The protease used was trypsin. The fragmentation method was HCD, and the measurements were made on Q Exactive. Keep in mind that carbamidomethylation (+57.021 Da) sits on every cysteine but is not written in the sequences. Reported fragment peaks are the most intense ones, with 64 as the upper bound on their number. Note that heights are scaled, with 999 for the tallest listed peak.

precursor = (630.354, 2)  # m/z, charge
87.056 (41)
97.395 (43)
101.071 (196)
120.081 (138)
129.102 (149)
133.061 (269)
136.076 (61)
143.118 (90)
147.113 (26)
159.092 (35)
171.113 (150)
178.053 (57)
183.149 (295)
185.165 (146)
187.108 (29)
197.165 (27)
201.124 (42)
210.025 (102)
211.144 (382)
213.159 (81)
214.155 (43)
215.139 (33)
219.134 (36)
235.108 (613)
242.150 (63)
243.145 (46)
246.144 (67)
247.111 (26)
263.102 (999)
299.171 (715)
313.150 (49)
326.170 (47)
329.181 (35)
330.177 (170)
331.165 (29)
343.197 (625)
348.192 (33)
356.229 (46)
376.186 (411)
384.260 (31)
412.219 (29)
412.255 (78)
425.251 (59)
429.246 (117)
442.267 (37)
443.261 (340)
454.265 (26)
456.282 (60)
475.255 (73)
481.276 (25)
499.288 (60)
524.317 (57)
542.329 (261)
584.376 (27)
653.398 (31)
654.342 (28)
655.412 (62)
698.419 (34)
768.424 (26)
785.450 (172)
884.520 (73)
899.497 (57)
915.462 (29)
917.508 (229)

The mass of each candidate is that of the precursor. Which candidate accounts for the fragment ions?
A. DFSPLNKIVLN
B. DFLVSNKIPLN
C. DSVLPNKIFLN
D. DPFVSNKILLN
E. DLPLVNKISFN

B, peptide DFLVSNKIPLN.

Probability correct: 98%
Fragment matches: N immonium at 87.056; F immonium at 120.081; y1 at 133.061; IP-CO internal at 183.149; LV-CO internal at 185.165; VS internal at 187.108; IP internal at 211.144; LV internal at 213.159; a2 at 235.108; NK internal at 243.145; y2 at 246.144; b2 at 263.102; y3-NH3 at 326.170; SNK internal at 330.177; y3 at 343.197; a3 at 348.192; NKI internal at 356.229; b3 at 376.186; VSNK internal at 429.246; SNKI internal at 443.261; y4 at 456.282; b4 at 475.255; y5 at 584.376; y6 at 698.419; y7-NH3 at 768.424; y7 at 785.450; y8 at 884.520; b8-H2O at 899.497; b8 at 917.508